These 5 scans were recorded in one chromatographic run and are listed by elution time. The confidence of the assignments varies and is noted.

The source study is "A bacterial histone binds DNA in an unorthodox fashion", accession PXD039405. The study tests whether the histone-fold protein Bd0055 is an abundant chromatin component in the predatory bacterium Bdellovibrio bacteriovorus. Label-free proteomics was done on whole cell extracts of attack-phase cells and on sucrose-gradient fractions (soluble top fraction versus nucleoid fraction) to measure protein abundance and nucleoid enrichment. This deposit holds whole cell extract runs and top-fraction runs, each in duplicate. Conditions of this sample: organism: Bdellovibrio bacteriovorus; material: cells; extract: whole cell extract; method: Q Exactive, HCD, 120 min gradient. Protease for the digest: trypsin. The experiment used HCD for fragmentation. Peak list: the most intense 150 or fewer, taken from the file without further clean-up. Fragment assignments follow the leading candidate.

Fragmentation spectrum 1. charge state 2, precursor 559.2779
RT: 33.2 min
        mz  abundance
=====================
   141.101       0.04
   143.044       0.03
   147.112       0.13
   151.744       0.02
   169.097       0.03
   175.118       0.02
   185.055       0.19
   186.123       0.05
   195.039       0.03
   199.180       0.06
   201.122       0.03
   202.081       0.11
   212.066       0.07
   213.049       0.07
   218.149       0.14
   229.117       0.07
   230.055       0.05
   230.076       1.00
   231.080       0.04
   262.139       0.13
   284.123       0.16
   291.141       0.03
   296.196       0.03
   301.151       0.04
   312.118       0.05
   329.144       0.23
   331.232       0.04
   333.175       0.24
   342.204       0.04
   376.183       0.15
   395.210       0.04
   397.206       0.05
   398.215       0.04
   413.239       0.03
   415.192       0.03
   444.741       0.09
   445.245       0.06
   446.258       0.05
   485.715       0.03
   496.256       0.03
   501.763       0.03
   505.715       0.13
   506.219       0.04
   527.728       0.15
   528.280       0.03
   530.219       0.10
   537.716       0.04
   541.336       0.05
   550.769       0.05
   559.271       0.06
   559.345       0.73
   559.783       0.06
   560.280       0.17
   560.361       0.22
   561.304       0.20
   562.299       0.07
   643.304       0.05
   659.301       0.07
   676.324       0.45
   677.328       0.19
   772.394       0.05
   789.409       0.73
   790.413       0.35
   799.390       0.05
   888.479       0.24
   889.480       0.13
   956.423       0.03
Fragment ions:
147.11 → y1
262.14 → y2
376.18 → y3
561.30 → y4
676.32 → y5
789.41 → y6
395.21 → y6++
888.48 → y7
444.74 → y7++
501.76 → y8++
230.08 → b2
329.14 → b3
659.30 → y5-NH3
212.07 → b2-H2O
213.05 → b2-NH3
312.12 → b3-NH3
202.08 → a2
301.15 → a3
550.77 → p-NH3++
201.12 → internal ID-CO
229.12 → internal ID
415.19 → internal DK[+57.0215]N
528.28 → internal IDK[+57.0215]N
530.22 → internal DK[+57.0215]ND
231.08 → b2 iso1
445.25 → y7++ iso1
677.33 → y5 iso1
790.41 → y6 iso1
889.48 → y7 iso1
Candidate: DNVIDK[+57.0215]NDK (confidence 75%)

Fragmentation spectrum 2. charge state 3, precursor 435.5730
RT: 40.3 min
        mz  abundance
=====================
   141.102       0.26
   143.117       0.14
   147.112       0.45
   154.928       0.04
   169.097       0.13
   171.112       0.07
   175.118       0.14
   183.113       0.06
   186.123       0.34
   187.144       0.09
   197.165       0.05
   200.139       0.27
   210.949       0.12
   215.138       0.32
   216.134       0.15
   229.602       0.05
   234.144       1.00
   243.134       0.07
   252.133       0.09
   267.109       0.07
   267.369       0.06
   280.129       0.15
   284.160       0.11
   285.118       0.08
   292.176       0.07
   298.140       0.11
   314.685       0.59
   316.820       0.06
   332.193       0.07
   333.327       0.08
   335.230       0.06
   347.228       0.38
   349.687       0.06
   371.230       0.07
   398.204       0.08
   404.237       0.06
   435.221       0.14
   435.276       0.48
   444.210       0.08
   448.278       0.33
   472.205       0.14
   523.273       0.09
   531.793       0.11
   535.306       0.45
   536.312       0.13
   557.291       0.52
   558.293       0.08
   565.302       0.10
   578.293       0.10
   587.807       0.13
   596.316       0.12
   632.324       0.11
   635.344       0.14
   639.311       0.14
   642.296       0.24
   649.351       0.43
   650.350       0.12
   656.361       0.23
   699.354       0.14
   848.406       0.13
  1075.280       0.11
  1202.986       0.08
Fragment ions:
147.11 → y1
234.14 → y2
347.23 → y3
448.28 → y4
535.31 → y5
649.35 → y6
531.79 → y9++
596.32 → y10++
243.13 → b2
557.29 → b4
656.36 → b5
216.13 → y2-H2O
632.32 → y6-NH3
523.27 → y9-NH3++
587.81 → y10-NH3++
215.14 → a2
444.21 → internal EK[+57.0215]E
536.31 → y5 iso1
558.29 → b4 iso1
650.35 → y6 iso1
Candidate: LEK[+57.0215]EVNSTISK (confidence 60%) / LEKE[+57.0215]VNSTISK (confidence 10%)
Positional isomers that this scan does not fully resolve.

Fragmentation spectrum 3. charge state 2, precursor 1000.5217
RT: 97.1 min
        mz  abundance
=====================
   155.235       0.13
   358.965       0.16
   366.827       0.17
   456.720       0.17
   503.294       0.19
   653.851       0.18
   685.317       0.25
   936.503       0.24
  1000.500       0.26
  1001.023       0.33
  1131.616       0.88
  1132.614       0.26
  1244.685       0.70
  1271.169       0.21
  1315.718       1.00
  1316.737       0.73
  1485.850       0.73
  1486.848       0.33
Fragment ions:
503.29 → y4
1131.62 → y9
1244.69 → y10
1315.72 → y11
1485.85 → y13
685.32 → b8
1132.61 → y9 iso1
1486.85 → y13 iso1
Candidate: AADDAAGLAISENLK[+57.0215]SQIR (confidence 40%)

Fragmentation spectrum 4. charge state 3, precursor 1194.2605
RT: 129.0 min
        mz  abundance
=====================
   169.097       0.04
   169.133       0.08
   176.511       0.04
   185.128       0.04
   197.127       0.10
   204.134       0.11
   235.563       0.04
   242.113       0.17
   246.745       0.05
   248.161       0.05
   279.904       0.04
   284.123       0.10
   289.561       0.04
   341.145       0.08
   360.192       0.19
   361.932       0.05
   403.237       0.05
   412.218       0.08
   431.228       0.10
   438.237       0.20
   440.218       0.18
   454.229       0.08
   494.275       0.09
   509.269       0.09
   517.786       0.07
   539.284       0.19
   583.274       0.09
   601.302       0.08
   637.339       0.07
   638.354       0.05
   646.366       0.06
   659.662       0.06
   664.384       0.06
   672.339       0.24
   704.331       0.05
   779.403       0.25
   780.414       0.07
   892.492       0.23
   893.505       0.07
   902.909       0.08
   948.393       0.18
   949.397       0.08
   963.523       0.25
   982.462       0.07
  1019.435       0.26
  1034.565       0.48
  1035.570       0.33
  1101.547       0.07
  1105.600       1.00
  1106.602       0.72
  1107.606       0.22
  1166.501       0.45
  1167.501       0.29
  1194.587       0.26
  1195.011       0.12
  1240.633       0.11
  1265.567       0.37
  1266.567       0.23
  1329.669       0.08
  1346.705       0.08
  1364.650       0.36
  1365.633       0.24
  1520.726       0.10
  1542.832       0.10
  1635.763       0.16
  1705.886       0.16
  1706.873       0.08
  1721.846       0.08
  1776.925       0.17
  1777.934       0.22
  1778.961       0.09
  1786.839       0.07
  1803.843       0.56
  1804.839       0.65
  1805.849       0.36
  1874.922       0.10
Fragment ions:
204.13 → y2
454.23 → y4
583.27 → y5
948.39 → y8
1019.44 → y9
1166.50 → y10
1265.57 → y11
1364.65 → y12
1520.73 → y14
1635.76 → y15
1803.84 → y17
494.28 → b5
664.38 → b7
779.40 → b8
892.49 → b9
963.52 → b10
1034.57 → b11
517.79 → b11++
1105.60 → b12
1346.71 → b15
1542.83 → b17
1705.89 → b18
1776.93 → b19
341.15 → y6-NH3++
1786.84 → y17-NH3
646.37 → b7-H2O
169.10 → internal AP
169.13 → internal PV-CO
185.13 → internal AL
197.13 → internal PV
242.11 → internal PGS
284.12 → internal PAD
360.19 → internal PVY
431.23 → internal PVYA
438.24 → internal PGSPV
539.28 → internal PADGVV
601.30 → internal PGSPVY
949.40 → y8 iso1
1035.57 → b11 iso1
1106.60 → b12 iso1
1107.61 → b12 iso2
1167.50 → y10 iso1
1266.57 → y11 iso1
1777.93 → b19 iso1
1804.84 → y17 iso1
1805.85 → y17 iso2
Candidate: TALHAGLDIAAAPGSPVYAPADGVVVFASYDESYGK selected as M+1 (confidence 99%)

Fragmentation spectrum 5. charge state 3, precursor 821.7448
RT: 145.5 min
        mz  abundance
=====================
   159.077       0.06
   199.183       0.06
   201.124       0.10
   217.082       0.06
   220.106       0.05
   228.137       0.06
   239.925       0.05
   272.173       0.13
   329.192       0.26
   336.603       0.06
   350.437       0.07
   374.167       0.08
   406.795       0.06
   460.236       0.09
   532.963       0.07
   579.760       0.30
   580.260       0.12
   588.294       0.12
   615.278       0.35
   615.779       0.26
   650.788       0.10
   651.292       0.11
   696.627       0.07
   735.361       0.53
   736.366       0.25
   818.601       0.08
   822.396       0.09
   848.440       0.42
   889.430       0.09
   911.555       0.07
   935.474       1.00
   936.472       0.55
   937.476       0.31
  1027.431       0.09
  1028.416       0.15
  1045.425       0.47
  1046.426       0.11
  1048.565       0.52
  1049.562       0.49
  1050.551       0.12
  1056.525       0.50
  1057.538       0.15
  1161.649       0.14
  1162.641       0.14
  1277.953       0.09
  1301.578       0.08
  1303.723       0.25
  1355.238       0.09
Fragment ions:
272.17 → y2
329.19 → y3
460.24 → y4
588.29 → y5
735.36 → y6
848.44 → y7
935.47 → y8
1048.57 → y9
1161.65 → y10
1303.72 → y12
159.08 → b2
374.17 → b4
1045.43 → b12
201.12 → internal IS
736.37 → y6 iso1
936.47 → y8 iso1
937.48 → y8 iso2
1046.43 → b12 iso1
1049.56 → y9 iso1
Candidate: ASNTQGGDDAAGIAALISLFQMGPR selected as M+2 (confidence 99%)